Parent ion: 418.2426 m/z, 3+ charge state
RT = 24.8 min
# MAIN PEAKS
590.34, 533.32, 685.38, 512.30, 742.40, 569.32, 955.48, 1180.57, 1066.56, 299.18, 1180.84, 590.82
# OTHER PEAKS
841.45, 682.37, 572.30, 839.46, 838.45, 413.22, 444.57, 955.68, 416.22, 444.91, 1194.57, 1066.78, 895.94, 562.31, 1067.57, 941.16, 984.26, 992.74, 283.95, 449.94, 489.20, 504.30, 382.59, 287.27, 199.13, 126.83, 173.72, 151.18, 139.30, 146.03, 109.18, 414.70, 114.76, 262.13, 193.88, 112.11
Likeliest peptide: GNQVRIGVNAPK
Conf.: 99%
Not ruled out: none
Error: +1.0 ppm
Matched intensity: 60%
Organism: Escherichia coli
Neutral mass: 1251.706 Da
What each peak is: 299.18: z3, 413.22: z4, 512.30: z5, 569.32: z6, 682.37: z7, 838.45: z8, 533.32: z10 2+, 590.34: z11 2+, 416.22: c4, 572.30: c5, 685.38: c6, 742.40: c7, 841.45: c8, 955.48: c9, 562.31: c11 2+

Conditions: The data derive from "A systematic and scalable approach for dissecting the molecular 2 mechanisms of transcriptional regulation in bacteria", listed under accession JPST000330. The origin of the sample is Escherichia coli. SILAC-labelled E. coli lysates were enriched for proteins binding immobilised promoter DNA versus scrambled DNA, digested and analysed by LC-MS/MS on an LTQ Orbitrap Elite. The peptides result from digestion with trypsin. Mass spectrometer: LTQ Orbitrap Elite. Fragmentation method: ETD. Low-resolution MS/MS; allow 0.5 m/z on fragment masses.